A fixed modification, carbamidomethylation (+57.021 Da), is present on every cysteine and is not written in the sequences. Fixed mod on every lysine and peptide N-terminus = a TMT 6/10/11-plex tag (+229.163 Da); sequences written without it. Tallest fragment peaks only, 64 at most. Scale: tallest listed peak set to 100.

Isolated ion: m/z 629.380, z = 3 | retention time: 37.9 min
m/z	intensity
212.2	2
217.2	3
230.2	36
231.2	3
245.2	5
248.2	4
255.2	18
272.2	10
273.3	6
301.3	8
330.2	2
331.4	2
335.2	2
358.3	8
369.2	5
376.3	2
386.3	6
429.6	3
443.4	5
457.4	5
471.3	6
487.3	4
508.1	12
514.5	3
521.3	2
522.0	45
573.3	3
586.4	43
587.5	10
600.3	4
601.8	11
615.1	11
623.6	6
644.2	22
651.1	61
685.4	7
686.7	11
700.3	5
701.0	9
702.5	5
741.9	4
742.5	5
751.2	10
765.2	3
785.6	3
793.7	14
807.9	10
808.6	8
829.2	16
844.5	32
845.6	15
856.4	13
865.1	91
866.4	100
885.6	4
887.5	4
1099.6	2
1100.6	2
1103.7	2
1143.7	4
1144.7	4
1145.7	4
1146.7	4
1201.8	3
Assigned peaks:
- 272.2: y2
- 386.3: y3
- 487.3: y4
- 600.3: y5
- 844.5: y7
- 1201.8: y8
- 601.8: y8^2
- 651.1: y9^2
- 765.2: y11^2
- 793.7: y12^2
- 301.3: b1
- 358.3: b2
- 471.3: b3
- 586.4: b4
- 685.4: b5
- 522.0: b6^2
- 644.2: b8^2
- 751.2: b10^2
- 807.9: b11^2
- 856.4: b12^2
- 255.2: y2-NH3
- 369.2: y3-NH3
- 330.2: a2
- 443.4: a3
- 587.5: b4 isotope
- 845.6: y7 isotope
Possible peptides:
- AGLDVKPFITNPR, 99%
PTMs: only the fixed ones | Formula: C81[13C]8H146N20[15N]2O22 | Monoisotopic mass: 1885.1191 Da | Share of listed intensity explained: 48% | Backbone bonds with an ion: 11 of 12 | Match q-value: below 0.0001 | Protein match: Aspartoacylase (Aspa, Q8R3P0) | Protein's organism: Mus musculus | Precursor neutral mass: 1885.118 Da

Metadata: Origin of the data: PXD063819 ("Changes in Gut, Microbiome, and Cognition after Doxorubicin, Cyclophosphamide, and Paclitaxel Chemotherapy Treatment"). The analysed material came from Mus musculus. Protease used: trypsin. The measurements were made on Orbitrap Eclipse. Fragment m/z values are accurate only to about 0.5.